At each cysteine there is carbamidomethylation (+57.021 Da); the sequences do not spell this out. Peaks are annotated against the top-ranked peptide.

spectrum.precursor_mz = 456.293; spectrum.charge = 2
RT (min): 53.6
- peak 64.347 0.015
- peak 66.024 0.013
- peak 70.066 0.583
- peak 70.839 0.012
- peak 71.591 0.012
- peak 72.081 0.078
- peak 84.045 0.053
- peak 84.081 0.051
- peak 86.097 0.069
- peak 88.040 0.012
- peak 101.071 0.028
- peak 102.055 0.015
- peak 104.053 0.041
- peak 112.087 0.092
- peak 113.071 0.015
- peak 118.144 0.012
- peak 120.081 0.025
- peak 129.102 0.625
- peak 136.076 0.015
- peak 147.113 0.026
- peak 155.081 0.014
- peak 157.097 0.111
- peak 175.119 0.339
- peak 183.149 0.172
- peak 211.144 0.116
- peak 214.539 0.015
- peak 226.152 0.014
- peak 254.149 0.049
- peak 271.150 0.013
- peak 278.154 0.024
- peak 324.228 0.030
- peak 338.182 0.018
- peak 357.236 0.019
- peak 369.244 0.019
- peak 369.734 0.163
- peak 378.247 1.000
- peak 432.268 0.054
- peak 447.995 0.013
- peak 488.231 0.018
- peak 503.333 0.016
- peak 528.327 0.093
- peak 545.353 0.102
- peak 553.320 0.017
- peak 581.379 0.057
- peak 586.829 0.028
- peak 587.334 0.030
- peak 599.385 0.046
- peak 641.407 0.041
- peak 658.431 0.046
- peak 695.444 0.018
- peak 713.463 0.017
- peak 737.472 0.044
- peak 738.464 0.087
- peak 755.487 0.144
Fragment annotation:
- 175.119: y_1
- 432.268: y_3
- 545.353: y_4
- 658.431: y_5
- 755.487: y_6
- 378.247: y_6++
- 157.097: b_2
- 254.149: b_3
- 737.472: b_7
- 528.327: y_4-NH3
- 641.407: y_5-NH3
- 738.464: y_6-NH3
- 369.734: y_6-NH3++
- 129.102: a_2
- 226.152: a_3
- 183.149: int(PL-CO)
- 211.144: int(PL)
- 324.228: int(PLL)
- 581.379: int(PLLTR)
- 70.066: P immonium
- 72.081: V immonium
- 86.097: L/I immonium
- 112.087: R-NH3 immonium
Matches:
1. GVPLLTRR, 0.98
Chemical formula: C40H74N14O10
Calculated monoisotopic mass: 910.5712 Da
Explained intensity: 86%
Bond coverage: 5 of 7
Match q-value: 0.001
Residues the ladder does not order: G1-V2, T6-R7

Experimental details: The study covers Leishmania tarentolae and Trypanosoma cruzi cruzi. The peptides result from digestion with trypsin. The instrument was Q Exactive.